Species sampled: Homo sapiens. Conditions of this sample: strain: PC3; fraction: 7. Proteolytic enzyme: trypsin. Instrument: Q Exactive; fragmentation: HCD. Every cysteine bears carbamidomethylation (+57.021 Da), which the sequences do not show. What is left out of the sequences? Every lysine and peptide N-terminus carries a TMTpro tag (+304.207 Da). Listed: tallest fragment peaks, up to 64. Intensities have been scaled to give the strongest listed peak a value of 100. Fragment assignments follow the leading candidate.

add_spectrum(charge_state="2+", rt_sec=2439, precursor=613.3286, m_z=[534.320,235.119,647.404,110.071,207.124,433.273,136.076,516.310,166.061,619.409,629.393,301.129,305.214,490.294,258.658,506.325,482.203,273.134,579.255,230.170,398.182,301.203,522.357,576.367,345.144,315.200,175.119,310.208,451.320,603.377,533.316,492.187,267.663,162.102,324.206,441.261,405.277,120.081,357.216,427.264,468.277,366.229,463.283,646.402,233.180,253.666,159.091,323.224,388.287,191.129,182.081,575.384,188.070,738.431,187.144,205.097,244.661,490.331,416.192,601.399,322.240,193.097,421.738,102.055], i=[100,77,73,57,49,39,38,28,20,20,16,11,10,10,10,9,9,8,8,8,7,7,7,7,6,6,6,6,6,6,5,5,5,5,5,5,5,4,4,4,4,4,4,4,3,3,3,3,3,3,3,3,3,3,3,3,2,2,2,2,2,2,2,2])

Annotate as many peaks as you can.
y1 +Y (182.081), y2 +Y (345.144), y3 +H (482.203), y4 +P (579.255), b1 +Q (433.273), b2 +T (534.320), b3 +I (647.404), b5++ +PH (441.261), b2-H2O (516.310), b3-H2O (629.393), a1 (405.277), a2 (506.325), a3 (619.409), int(PH-CO) (207.124), int(PH) (235.119), int(HY-CO) (273.134), int(HY) (301.129), int(PHY) (398.182), immonium H (110.071), immonium Y (136.076), tag ion (305.214)

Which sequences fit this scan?
#1 QTIPHYY 98%

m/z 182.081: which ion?
Ion y1 is the peak at m/z 182.081: the last residue (Y), charge 1+.

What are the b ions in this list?
b1, b2, b3 and b5.

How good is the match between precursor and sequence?
Using the theoretical m/z of 613.3305, one obtains an error of -3.0 ppm.

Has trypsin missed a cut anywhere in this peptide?
Zero.